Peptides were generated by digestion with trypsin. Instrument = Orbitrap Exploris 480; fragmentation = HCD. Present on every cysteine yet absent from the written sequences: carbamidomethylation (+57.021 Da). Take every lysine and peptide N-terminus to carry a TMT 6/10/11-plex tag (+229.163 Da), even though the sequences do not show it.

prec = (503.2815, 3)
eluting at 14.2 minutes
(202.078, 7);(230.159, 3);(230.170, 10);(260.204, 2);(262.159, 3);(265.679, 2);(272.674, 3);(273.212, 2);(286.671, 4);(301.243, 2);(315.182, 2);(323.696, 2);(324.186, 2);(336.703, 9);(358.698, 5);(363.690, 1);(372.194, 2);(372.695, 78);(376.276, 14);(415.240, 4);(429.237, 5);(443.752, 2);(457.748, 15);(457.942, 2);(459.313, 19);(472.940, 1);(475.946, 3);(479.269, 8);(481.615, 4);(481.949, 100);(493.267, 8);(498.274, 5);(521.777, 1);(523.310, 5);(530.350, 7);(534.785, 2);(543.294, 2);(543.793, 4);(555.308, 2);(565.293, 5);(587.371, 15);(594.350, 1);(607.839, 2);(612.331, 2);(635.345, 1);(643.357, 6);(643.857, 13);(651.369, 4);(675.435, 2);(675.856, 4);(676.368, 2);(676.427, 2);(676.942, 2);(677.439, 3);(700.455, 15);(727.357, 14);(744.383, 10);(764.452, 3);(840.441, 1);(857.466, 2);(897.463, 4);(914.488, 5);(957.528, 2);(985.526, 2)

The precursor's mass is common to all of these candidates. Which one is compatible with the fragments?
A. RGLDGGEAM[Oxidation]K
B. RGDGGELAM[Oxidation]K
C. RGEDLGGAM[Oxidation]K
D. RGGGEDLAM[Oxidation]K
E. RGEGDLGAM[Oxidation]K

E, i.e. RGEGDLGAM[Oxidation]K. Ion types: b and y; matched: 8 for A, 8 for B, 12 for C, 8 for D and 16 for E.

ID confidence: 0.99
Fragment annotation: 481.949 = parent-CH4SO+++ | 372.695 = b(5)++ | 459.313 = y(2)-CH4SO+ | 587.371 = y(4)-CH4SO+ | 700.455 = y(5)-CH4SO+ | 457.748 = b(7)++ | 376.276 = y(1)+ | 727.357 = b(5)-NH3+ | 744.383 = b(5)+ | 230.170 = cleaved tag | 493.267 = b(8)++ | 530.350 = y(3)-CH4SO+ | 429.237 = b(6)++ | 914.488 = b(7)+ | 523.310 = y(2)+ | 651.369 = y(4)+ | 286.671 = b(3)++ | 897.463 = b(7)-NH3+ | 262.159 = y(2)++ | 230.159 = y(2)-CH4SO++ | 764.452 = y(5)+ | 985.526 = b(8)+ | 857.466 = b(6)+ | 555.308 = b(3)-NH3+ | 957.528 = a(8)+ | 612.331 = b(4)-NH3+ | 315.182 = b(4)++ | 363.690 = b(5)-H2O++ | 840.441 = b(6)-NH3+ | 594.350 = y(3)+